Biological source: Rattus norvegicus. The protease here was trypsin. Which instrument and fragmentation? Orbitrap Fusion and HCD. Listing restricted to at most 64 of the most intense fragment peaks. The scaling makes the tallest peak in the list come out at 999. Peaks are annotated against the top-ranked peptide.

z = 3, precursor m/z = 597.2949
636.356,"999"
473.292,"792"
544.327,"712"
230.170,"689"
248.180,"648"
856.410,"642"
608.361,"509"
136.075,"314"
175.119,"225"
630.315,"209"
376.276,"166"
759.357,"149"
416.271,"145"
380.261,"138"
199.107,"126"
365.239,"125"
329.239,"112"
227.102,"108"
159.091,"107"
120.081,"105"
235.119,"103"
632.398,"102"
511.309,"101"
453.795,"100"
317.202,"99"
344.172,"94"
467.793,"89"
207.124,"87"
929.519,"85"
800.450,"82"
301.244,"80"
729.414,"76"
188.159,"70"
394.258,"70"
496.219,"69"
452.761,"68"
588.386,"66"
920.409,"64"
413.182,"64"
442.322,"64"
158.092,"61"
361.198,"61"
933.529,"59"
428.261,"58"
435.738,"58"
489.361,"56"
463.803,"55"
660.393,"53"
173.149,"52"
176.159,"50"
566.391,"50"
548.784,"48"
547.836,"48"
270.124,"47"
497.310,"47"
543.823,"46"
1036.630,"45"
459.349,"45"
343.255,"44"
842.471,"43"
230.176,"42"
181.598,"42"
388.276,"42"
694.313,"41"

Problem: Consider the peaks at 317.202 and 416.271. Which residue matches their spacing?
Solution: Between the peaks lies a gap of 99.069, matching valine (V), for which the residue mass is 99.068.

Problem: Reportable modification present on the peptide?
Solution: Yes, it bears a TMT 6/10/11-plex tag on the N-terminus and oxidation on M10.

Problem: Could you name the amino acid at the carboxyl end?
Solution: R = arginine.

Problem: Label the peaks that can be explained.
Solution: 175.12 is y1 +R | 361.20 is y2 +W | 694.31 is y4 +WM(+15.99) | 920.41 is y6 +PE | 317.20 is b1 +(+229.16)-S | 416.27 is b2 +V | 473.29 is b3 +G | 636.36 is b4 +Y | 435.74 is b6++ +PH | 548.78 is b8++ +PE | 158.09 is y1-NH3 | 344.17 is y2-NH3 | 630.32 is y4-CH4SO | 759.36 is y5-CH4SO | 856.41 is y6-CH4SO | 388.28 is a2 | 608.36 is a4 | 413.18 is internal PEW | 136.08 is Imm-Y | 159.09 is Imm-W | 230.17 is cleaved tag

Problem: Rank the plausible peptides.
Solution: (+229.16)-SVGYPHPEWM(+15.99)WR
Certainty: confident, 99%